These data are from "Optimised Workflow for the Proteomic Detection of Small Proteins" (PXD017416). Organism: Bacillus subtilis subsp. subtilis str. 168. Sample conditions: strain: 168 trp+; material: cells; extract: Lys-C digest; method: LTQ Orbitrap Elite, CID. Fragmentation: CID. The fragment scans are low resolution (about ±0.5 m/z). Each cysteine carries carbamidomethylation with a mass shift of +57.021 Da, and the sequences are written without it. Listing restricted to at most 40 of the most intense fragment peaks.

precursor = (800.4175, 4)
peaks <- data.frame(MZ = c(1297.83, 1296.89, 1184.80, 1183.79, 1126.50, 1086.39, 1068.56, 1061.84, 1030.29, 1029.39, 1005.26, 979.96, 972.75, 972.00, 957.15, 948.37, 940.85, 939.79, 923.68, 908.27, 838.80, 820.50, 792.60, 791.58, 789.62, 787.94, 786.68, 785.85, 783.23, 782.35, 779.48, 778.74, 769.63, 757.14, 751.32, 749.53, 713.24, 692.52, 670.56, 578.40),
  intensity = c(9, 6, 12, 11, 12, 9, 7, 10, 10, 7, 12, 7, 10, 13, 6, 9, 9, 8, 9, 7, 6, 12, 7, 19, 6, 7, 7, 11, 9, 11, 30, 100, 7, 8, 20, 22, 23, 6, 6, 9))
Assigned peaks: none made
Call: not identified